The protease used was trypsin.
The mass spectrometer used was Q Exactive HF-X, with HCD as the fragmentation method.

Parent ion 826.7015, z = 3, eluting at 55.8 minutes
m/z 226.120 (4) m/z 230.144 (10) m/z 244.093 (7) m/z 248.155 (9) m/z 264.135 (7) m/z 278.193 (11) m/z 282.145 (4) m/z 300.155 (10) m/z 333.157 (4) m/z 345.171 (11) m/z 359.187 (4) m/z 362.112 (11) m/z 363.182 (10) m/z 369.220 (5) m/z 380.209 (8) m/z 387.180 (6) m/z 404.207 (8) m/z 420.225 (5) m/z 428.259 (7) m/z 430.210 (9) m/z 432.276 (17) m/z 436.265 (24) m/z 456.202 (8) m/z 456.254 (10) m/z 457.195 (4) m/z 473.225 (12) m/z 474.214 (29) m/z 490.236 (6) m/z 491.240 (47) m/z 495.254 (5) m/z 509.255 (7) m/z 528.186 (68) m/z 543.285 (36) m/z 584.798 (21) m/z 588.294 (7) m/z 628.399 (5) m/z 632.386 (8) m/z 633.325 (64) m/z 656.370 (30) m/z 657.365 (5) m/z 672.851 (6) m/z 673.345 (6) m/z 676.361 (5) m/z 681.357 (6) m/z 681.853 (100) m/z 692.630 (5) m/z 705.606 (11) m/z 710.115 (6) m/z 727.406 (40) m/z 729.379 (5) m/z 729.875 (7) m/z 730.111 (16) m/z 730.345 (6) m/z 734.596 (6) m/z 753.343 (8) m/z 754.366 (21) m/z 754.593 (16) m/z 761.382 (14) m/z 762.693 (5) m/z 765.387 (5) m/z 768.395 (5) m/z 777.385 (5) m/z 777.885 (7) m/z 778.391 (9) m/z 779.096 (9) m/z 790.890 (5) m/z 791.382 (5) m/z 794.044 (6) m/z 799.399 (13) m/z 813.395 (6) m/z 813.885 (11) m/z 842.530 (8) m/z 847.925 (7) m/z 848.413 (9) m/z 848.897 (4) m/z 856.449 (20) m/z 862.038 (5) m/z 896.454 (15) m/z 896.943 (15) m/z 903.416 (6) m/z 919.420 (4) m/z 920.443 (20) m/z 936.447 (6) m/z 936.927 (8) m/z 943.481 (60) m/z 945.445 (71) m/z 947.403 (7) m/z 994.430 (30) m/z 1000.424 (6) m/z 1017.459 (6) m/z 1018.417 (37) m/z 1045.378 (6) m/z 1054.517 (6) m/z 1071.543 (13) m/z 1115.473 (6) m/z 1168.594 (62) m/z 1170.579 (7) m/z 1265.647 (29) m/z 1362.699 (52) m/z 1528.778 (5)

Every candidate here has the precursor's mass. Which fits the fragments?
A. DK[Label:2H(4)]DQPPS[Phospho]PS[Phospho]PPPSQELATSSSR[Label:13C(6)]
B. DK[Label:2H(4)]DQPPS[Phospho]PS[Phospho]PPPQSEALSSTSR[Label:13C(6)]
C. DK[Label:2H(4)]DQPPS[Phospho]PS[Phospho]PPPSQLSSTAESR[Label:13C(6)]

Answer: B
Matching b and y ions: 16 for A, 20 for B and 14 for C.

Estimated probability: 0.99
What each peak is:
681.853  y13 2+
945.445  y18-H3PO4 2+
633.325  y12 2+
1168.594  y11
943.481  y9
1362.699  y13
491.240  b4
727.406  y7
1018.417  b9-H3PO4
543.285  y5
656.370  y6
994.430  y18 2+
1265.647  y12
474.214  b4-NH3
754.366  b7-H3PO4
584.798  y11 2+
856.449  y8
1071.543  y10
345.171  b3-H2O
362.112  PPS[Phospho] internal
813.885  y15 2+
363.182  b3
230.144  b2-H2O
456.254  y4
248.155  b2
588.294  b5
244.093  DQ internal
1054.517  y10-NH3
673.345  y13-NH3 2+
794.044  precursor-H3PO4 3+
672.851  y13-H2O 2+
1115.473  b10-H3PO4
1528.778  y15-H3PO4
420.225  PPPQ internal
369.220  y3
226.120  QP internal
919.420  b17-H3PO4 2+